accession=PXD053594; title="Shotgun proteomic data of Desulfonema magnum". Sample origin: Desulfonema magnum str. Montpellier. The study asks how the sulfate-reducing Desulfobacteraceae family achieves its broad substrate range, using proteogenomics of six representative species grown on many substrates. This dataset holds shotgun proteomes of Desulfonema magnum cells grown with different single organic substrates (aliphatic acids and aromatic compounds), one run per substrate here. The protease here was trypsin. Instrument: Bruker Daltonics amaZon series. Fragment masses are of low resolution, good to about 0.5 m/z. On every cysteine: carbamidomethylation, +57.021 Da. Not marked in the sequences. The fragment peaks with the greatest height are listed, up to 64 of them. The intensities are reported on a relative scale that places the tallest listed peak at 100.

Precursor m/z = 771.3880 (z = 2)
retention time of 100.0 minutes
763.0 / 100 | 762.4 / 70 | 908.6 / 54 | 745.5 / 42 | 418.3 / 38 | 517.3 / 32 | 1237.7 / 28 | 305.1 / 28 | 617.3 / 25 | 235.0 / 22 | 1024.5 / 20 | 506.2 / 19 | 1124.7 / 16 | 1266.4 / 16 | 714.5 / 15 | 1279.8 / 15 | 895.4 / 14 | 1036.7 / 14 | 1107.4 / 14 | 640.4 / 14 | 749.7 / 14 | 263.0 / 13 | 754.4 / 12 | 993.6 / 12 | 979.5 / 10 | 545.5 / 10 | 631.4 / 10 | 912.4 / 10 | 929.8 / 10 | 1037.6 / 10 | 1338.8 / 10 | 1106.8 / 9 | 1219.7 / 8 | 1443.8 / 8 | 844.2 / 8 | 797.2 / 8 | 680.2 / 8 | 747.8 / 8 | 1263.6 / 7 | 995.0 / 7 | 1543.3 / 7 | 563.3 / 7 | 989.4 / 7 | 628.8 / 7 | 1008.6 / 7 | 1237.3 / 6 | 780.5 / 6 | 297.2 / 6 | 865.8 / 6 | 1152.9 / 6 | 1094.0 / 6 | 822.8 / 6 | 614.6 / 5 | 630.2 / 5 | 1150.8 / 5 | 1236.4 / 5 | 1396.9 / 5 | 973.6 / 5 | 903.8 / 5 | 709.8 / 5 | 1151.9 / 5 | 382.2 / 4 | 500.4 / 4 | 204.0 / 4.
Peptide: VYENGAYDLVITGK
ID confidence: 99%
PTMs: none
Calculated mass: 1540.7773 Da
Explained intensity: 61%
Source protein: Electron transfer flavoprotein, subunit beta (BamO, A0A975GRI1)
Organism: Desulfonema magnum
Observed mass: 1540.761 Da
Order taken from the database: V1-Y2, G13-K14
Peak assignments:
* 204.0 = y2
* 235.0 = a2
* 263.0 = b2
* 305.1 = y3
* 418.3 = y4
* 500.4 = y5-NH3
* 506.2 = b4
* 517.3 = y5
* 563.3 = b5
* 617.3 = b6-NH3
* 631.4 = y12-H2O++
* 640.4 = y12++
* 745.5 = y7
* 762.4 = precursor-H2O++
* 780.5 = b7-NH3
* 797.2 = b7
* 895.4 = b8-NH3
* 908.6 = y8
* 912.4 = b8
* 979.5 = y9
* 1008.6 = b9-NH3
* 1036.7 = y10
* 1037.6 = y10 13C
* 1107.4 = b10-NH3
* 1124.7 = b10
* 1150.8 = y11
* 1151.9 = y11 13C
* 1219.7 = b11-H2O
* 1237.7 = b11
* 1279.8 = y12
* 1338.8 = b12